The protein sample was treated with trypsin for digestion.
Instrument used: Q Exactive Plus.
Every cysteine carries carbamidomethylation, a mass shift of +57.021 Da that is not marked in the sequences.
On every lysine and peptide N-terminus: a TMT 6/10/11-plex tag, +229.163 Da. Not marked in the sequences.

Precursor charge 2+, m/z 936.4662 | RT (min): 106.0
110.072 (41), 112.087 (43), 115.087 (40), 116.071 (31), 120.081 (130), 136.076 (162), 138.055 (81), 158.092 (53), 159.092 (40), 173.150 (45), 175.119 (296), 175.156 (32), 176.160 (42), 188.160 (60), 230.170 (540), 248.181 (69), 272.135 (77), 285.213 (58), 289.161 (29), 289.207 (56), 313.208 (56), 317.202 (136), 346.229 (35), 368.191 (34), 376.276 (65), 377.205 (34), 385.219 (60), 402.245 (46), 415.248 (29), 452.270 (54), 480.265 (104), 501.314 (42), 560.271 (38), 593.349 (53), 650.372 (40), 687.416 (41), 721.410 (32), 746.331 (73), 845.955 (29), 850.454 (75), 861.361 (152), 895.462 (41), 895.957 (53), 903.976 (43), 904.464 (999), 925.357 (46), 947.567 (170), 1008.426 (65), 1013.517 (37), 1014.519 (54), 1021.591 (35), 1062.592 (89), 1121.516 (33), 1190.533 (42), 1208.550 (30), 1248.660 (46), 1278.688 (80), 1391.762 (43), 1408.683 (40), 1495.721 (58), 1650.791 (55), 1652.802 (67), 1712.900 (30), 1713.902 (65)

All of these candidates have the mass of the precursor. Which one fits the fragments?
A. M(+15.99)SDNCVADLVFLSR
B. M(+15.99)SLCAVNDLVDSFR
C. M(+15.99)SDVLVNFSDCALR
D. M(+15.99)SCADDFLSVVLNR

Candidate D. How many b and y ions match? 4 for A, 4 for B, 4 for C and 12 for D.

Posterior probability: 99%
Annotated peaks:
  175.12 y1 +R
  289.16 y2 +N
  402.25 y3 +L
  501.31 y4 +V
  687.42 y6 +SV
  947.57 y8 +FL
  1062.59 y9 +D
  1248.66 y11 +AD
  1408.68 y12 +C
  1495.72 y13 +S
  377.21 b1 +M(+15.99)
  925.36 b6
  158.09 y1-NH3
  272.14 y2-NH3
  385.22 y3-NH3
  560.27 b3-CH4SO
  746.33 b5-CH4SO
  861.36 b6-CH4SO
  1008.43 b7-CH4SO
  1121.52 b8-CH4SO
  1208.55 b9-CH4SO
  904.46 precursor-CH4SO^2
  112.09 immonium R-NH3
  120.08 immonium F
  230.17 tag ion
Probably co-isolated: SYLGAEYITAVANLR, charge 2, m/z 935.52; its peaks: b2 480.27, b3 593.35, b4 650.37, b5 721.41, b6 850.45, b7 1013.52